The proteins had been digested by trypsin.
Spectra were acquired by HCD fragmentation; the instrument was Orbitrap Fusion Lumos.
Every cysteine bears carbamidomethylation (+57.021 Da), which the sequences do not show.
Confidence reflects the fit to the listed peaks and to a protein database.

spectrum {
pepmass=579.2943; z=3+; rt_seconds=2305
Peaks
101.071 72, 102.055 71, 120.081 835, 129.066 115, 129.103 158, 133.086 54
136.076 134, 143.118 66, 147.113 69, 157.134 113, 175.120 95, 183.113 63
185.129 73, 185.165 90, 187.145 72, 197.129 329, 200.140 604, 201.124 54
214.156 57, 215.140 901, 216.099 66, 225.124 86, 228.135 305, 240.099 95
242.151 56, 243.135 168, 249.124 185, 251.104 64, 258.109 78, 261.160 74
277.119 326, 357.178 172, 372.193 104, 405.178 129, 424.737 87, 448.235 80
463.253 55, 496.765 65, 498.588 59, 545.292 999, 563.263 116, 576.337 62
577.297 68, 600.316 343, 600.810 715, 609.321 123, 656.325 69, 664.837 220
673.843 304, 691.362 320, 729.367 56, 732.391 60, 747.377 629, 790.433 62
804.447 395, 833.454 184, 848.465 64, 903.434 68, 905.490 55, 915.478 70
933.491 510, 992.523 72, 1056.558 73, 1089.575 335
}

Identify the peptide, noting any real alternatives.
EIFEQPSTLKDCIR
Assignment confidence: 99%

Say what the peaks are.
101.071 (immonium Q), 102.055 (a1), 120.081 (immonium F), 175.120 (y1), 215.140 (a2), 225.124 (b2-H2O), 240.099 (EQ-H2O internal), 243.135 (b2), 249.124 (FE-CO internal), 258.109 (EQ internal), 261.160 (IF internal), 277.119 (FE internal), 372.193 (b3-H2O), 405.178 (FEQ internal), 448.235 (y3), 496.765 (y8 2+), 498.588 (y12 3+), 545.292 (y9 2+), 563.263 (y4), 600.316 (y10-H2O 2+), 600.810 (y10-NH3 2+), 609.321 (y10 2+), 664.837 (y11-H2O 2+), 673.843 (y11 2+), 691.362 (y5), 747.377 (y12 2+), 804.447 (y6), 905.490 (y7), 992.523 (y8), 1089.575 (y9)